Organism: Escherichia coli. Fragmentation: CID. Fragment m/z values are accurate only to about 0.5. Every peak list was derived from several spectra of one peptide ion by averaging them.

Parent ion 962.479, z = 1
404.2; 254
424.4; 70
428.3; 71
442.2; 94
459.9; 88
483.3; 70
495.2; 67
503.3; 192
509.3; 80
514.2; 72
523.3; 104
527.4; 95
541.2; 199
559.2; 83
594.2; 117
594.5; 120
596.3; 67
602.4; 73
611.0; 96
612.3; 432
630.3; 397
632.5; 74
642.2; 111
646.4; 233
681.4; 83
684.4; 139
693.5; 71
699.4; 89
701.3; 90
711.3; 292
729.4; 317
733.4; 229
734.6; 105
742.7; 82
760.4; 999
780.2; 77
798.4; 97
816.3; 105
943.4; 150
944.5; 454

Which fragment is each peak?
y4 404.2, y5 503.3, y8 760.4, b6 559.2, b7 630.3, b8 729.4, b9 816.3, b5-18 442.2, b6-18 541.2, b7-18 612.3, b8-18 711.3, b9-18 798.4, a8 701.3, parent-18 944.5

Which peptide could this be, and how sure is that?
* SDGAEVAVSK	almost certain, 99%

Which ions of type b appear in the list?
b6, b7, b8 and b9.

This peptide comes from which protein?
Metalloprotease PmbA (pmbA, P0AFK0), residues 33 to 42.

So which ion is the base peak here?
m/z 760.4 corresponds to y8, i.e. the last 8 residues (GAEVAVSK), charge 1+.

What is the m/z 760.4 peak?
The ion at m/z 760.4 is y8, corresponding to the last 8 residues (GAEVAVSK), charge 1+.